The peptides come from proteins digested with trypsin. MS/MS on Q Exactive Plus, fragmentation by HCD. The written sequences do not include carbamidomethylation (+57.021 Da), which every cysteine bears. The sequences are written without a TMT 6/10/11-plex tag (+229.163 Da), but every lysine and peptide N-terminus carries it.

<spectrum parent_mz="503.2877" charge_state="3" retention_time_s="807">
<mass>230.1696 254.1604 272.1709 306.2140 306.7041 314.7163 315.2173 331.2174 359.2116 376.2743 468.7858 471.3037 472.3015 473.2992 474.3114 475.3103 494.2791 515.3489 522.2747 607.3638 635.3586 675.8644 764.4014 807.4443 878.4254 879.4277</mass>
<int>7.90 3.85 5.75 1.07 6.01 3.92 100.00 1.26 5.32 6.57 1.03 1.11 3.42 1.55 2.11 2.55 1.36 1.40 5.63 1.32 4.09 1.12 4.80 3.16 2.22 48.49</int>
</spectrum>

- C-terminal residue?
  Lysine, i.e. K.

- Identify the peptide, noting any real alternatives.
  EYIEDPRK [very strong, 99%]

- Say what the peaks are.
  230.1696	intact tag
254.1604	int. PR
306.7041	y3-NH3++
315.2173	y3++
331.2174	a1
359.2116	b1
376.2743	y1
494.2791	a2
515.3489	y2-NH3
522.2747	b2
607.3638	a3
635.3586	b3
764.4014	b4
879.4277	b5

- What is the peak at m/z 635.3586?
  The ion b3 accounts for m/z 635.3586: the first 3 residues (EYI), charge 1+.

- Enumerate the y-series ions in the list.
  y1 and y3.

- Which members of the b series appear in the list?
  b1, b2, b3, b4 and b5.